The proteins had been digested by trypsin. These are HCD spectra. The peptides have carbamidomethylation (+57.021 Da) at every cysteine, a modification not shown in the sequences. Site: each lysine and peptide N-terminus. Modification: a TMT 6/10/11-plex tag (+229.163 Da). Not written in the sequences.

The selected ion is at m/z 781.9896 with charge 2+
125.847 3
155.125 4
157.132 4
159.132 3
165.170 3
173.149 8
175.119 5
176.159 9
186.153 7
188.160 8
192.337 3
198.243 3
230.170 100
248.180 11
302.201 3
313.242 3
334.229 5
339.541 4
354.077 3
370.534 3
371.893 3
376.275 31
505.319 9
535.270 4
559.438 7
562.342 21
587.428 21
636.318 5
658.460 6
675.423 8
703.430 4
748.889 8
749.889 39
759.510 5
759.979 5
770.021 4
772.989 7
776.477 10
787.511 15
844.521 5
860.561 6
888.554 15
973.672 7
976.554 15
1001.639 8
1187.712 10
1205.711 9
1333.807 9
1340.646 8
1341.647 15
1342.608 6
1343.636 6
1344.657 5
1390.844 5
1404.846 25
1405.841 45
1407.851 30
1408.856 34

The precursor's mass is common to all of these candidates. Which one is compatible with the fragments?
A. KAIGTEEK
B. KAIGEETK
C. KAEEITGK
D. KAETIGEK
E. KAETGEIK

D, i.e. KAETIGEK. Match counts for b and y ions: 6 for A, 5 for B, 7 for C, 12 for D and 9 for E.

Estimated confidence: secure
Identified fragments: y1 376.28; y2 505.32; y3 562.34; y4 675.42; y5 776.48; y7 976.55; b1 587.43; b2 658.46; b3 787.51; b4 888.55; b5 1001.64; b7 1187.71; a1 559.44; a3 759.51; a4 860.56; p-18^2 772.99; whole tag 230.17